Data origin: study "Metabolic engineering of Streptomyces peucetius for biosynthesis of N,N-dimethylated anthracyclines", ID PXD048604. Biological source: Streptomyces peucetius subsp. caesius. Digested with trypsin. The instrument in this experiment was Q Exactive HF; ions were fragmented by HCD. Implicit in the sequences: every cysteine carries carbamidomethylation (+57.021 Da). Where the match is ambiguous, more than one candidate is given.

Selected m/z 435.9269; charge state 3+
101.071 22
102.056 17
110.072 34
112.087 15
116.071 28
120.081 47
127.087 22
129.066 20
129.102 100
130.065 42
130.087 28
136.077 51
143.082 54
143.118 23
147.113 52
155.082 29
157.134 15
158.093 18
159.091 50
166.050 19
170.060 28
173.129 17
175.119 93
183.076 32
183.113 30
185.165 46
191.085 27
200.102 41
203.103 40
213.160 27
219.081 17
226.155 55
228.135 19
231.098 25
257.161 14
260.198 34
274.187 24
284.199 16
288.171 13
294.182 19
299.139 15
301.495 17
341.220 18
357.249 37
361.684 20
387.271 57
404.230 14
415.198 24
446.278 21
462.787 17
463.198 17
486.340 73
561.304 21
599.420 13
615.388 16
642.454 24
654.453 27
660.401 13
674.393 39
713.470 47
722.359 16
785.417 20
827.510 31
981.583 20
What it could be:
#1 GAVPGPNGGLVLVR	0.99
Elemental formula: C58H100N18O16
Precursor error: +1.8 ppm
Backbone bonds with an ion: 11 of 13
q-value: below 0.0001
Organism: Streptomyces peucetius
Observed mass: 1304.759 Da
Order not fixed by the main ion series: G1-A2
Fragment ions: y1 (175.119), y2 (274.187), y3 (387.271), y4 (486.340), y5 (599.420), y7 (713.470), y8 (827.510), y9^2+ (462.787), y10 (981.583), b2 (129.066), b3 (228.135), y1-NH3 (158.093), y2-NH3 (257.161), a2 (101.071), imm(R-NH3) (112.087)